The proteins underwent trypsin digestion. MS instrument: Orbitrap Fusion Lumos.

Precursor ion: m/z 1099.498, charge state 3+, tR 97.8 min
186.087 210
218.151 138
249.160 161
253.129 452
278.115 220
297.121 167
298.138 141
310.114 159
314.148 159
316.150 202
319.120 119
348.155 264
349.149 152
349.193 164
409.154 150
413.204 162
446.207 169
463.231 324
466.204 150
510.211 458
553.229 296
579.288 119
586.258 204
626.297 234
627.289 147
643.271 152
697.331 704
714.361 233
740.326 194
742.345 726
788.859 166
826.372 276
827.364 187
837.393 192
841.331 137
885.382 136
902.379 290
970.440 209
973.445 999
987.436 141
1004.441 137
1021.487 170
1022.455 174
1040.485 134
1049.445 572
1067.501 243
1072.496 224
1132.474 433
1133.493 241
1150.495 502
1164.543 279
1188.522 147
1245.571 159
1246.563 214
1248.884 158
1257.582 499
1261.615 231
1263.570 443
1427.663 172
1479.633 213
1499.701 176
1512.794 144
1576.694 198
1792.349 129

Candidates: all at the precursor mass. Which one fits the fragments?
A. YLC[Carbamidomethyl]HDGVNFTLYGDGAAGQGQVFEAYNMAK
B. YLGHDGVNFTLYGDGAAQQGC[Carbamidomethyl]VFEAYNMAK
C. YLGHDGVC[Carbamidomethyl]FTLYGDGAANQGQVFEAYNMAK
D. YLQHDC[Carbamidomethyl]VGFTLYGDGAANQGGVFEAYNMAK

The answer is C.

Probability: 99%
Annotation: 186.087 is AN internal; 218.151 is y2; 249.160 is a2; 278.115 is YN internal; 310.114 is GHD internal; 348.155 is FEA internal; 349.149 is AYN internal; 349.193 is y3; 409.154 is C[Carbamidomethyl]FT internal; 446.207 is y4-NH3; 463.231 is y4; 586.258 is b5; 626.297 is y5; 643.271 is b6; 697.331 is y6; 742.345 is b7; 826.372 is y7; 902.379 is b8; 973.445 is y8; 1049.445 is b9; 1072.496 is y9; 1132.474 is b10-H2O; 1150.495 is b10; 1245.571 is b11-H2O; 1257.582 is y11; 1263.570 is b11; 1499.701 is y13